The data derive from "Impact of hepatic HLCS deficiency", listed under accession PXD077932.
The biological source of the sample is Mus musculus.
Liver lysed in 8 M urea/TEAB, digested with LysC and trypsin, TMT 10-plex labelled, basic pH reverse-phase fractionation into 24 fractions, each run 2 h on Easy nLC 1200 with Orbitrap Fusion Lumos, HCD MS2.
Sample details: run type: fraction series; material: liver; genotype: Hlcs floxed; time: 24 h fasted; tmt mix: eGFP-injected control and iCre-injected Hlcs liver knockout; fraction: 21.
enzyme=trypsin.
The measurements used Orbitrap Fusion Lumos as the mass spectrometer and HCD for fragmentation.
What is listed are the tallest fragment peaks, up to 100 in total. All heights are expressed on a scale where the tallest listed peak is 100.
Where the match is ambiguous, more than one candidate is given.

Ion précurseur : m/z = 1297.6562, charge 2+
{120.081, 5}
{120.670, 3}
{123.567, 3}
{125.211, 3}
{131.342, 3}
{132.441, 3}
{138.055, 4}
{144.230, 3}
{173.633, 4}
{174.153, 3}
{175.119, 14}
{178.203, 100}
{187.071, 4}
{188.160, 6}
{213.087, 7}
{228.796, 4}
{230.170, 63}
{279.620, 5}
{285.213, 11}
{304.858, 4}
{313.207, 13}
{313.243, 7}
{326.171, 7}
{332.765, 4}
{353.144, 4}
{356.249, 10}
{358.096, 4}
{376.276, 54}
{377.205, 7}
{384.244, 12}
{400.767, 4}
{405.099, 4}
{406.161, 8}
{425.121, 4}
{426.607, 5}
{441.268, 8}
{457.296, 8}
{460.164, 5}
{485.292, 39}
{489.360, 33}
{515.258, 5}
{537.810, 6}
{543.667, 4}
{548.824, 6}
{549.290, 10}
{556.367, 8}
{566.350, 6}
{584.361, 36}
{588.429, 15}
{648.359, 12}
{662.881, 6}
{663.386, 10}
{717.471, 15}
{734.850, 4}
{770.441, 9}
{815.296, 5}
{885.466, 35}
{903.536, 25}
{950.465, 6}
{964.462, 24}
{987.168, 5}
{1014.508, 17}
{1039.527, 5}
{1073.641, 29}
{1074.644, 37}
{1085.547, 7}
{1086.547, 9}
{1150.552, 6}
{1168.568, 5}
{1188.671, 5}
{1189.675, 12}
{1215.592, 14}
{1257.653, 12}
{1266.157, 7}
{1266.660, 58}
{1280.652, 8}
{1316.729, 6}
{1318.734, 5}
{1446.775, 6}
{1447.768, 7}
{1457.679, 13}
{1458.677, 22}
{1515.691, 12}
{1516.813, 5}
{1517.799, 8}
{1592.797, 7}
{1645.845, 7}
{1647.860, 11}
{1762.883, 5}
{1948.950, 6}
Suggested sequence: (+229.16)-M(+15.99)ATVWDEAEQDGIGEEVLK(+229.16), probability 99%
Modified residues: a TMT 6/10/11-plex tag on the N-terminus, oxidation on M1 and a TMT 6/10/11-plex tag on K19; Calculated monoisotopic mass: 2593.2987 Da; Intensity explained: 48%; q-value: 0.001; Source protein: 26S proteasome regulatory subunit 6A (Psmc3, O88685); Position in protein: 20-38; Organism: Mus musculus
Explained peaks: 230.170 is cleaved tag, 376.276 is y1, 485.292 is b3-CH4SO, 1074.644 is y8 isotope, 584.361 is b4-CH4SO, 885.466 is b6-CH4SO, 489.360 is y2, 1073.641 is y8, 903.536 is y6, 1458.677 is b11-CH4SO isotope, 1014.508 is y16-H2O++, 717.471 is y4, 588.429 is y3, 1457.679 is b11-CH4SO, 384.244 is b2-CH4SO, 648.359 is b4, 549.290 is b3, 770.441 is b5-CH4SO, 1086.547 is b8-CH4SO isotope, 1085.547 is b8-CH4SO, 1645.845 is y13, 377.205 is b1, 1316.729 is y10, 1188.671 is y9, 1516.813 is y12